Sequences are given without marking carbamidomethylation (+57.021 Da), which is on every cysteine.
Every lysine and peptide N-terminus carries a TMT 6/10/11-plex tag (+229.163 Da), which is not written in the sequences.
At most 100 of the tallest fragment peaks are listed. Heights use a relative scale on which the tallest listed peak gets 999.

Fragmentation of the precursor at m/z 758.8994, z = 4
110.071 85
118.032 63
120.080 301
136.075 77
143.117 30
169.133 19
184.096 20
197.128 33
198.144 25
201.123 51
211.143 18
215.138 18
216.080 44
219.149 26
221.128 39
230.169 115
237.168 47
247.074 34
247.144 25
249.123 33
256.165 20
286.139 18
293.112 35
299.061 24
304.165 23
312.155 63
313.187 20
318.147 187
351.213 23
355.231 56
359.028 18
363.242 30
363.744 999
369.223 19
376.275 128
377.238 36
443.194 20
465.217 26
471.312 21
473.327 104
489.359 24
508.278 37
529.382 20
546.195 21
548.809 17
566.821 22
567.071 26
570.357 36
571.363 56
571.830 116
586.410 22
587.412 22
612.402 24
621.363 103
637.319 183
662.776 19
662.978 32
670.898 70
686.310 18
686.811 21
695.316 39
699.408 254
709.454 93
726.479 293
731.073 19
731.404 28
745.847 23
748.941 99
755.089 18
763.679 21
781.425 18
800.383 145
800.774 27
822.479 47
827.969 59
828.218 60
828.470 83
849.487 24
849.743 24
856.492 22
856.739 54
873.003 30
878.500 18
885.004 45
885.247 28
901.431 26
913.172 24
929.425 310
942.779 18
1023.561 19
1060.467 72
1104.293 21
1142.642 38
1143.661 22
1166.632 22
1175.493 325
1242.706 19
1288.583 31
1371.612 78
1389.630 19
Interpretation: FMEYEMDLTFVGVVGMLDPPRK (very high, 98%)
PTMs: only the fixed ones
Theoretical neutral mass: 3031.5627 Da
Explained intensity: 68%
Protein: Sarcoplasmic/endoplasmic reticulum calcium ATPase 1 (Atp2a1, Q8R429)
Neutral mass: 3031.568 Da
Stretches of unproven order: G15-D18, P19-R21
Peaks accounted for:
376.275: y1+
726.479: y4+
363.744: y4++
1142.642: y8+
571.830: y8++
621.363: y9++
670.898: y10++
699.408: y11++
748.941: y12++
822.479: y13++
873.003: y14++
377.238: b1+
508.278: b2+
637.319: b3+
800.383: b4+
929.425: b5+
1060.467: b6+
1175.493: b7+
1288.583: b8+
1389.630: b9+
612.402: y3-NH3+
709.454: y4-NH3+
355.231: y4-NH3++
1371.612: b9-H2O+
901.431: a5+
197.128: internal LT-H2O
215.138: internal LT
219.149: internal FV-CO
221.128: internal TF-CO
247.074: internal MD
247.144: internal FV
249.123: internal TF
256.165: internal VGV
293.112: internal EY
304.165: internal FVG
313.187: internal GVVG
351.213: internal PPR
120.080: imm. F
136.075: imm. Y
230.169: whole tag

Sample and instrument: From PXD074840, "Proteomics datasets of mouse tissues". Organism of origin: Mus musculus. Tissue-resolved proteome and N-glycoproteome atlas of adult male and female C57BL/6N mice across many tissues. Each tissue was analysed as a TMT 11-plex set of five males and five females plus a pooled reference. Sample conditions: strain: C57BL/6N; sex: male and female mixed in TMT set. Cleavage enzyme: trypsin. These are HCD spectra acquired on Orbitrap Exploris 240.